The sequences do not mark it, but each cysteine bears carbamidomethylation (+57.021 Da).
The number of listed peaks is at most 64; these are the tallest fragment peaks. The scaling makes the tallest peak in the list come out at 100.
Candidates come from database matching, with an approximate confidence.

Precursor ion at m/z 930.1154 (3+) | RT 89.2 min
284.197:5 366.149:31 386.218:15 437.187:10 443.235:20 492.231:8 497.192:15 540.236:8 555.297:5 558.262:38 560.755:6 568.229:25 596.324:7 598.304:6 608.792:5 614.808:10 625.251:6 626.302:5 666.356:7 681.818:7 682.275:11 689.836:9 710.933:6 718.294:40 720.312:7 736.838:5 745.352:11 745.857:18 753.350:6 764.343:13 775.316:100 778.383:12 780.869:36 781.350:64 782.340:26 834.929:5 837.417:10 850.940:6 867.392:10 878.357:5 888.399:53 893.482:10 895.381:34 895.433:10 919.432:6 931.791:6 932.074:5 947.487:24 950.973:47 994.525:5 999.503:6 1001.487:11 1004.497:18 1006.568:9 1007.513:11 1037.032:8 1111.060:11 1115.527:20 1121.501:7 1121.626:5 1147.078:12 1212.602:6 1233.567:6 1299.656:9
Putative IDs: {"MAYMAGGVNPQIQQALNLLGCN[+0.9840]GPNR": 0.99}
Modifications: deamidation on N22 | Molecular formula: C117H190N36O37S3 | Error: -0.4 ppm | Bond coverage: 19 of 25 | Neutral mass: 2787.324 Da
Interpreted peaks: int(LLG) 284.197, b3 366.149, y3 386.218, int(AYMA) 437.187, y4 443.235, b4 497.192, y5 558.262, b5 568.229, y11++ 614.808, b6 625.251, int(PQIQQA) 666.356, b7 682.275, y6 718.294, y7 775.316, y14++ 778.383, b8 781.350, y15++ 834.929, a9 867.392, b9-NH3 878.357, y8 888.399, b9 895.381, y17++ 947.487, y9 1001.487, y18++ 1004.497, y21++ 1111.060, y10 1115.527, b12 1233.567, y12 1299.656

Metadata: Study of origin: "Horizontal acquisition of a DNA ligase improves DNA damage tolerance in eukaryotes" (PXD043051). Species sampled: Adineta vaga. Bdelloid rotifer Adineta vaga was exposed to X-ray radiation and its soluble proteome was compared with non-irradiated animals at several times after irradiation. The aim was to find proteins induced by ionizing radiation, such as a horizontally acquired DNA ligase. Sample conditions: material: whole animal soluble protein extract. Digestion: trypsin. For these measurements the instrument was timsTOF Pro.